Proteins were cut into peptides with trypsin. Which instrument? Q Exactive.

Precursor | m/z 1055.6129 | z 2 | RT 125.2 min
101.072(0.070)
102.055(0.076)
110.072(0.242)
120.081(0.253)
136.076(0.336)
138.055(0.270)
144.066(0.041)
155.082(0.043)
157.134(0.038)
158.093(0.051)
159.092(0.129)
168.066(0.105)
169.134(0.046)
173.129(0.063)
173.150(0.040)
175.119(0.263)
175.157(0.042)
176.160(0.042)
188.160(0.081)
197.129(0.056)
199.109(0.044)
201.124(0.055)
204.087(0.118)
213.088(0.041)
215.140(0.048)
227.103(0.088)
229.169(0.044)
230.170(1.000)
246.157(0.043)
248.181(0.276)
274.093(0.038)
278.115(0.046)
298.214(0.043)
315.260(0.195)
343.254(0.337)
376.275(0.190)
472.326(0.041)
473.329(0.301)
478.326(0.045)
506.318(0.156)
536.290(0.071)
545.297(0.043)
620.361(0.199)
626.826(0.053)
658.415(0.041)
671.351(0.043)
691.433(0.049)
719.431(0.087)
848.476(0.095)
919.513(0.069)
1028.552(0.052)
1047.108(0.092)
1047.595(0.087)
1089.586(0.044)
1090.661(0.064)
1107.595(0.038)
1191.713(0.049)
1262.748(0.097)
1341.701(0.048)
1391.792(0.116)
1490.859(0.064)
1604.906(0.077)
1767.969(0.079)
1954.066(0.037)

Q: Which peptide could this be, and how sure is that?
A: (tmt)-LYNVEATSYALLALLAR
Confidence: 99%

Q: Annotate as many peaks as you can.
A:
102.055: immonium E
136.076: immonium Y
158.093: y1-NH3
175.119: y1
230.170: tag ion
246.157: y2
298.214: internal-ALL
315.260: a1
343.254: b1
472.326: y4
478.326: a2
506.318: b2
620.361: b3
691.433: a4
719.431: b4
848.476: b5
919.513: b6
1047.108: prec-NH3²⁺
1089.586: b8-H2O
1090.661: y10
1107.595: b8
1191.713: y11
1262.748: y12
1341.701: b10
1391.792: y13
1490.859: y14
1604.906: y15
1767.969: y16

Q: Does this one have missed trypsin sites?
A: It has none.

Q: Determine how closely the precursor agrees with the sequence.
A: Calc. m/z 1055.6091, error +3.6 ppm.

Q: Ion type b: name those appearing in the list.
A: b1, b2, b3, b4, b5, b6, b8 and b10.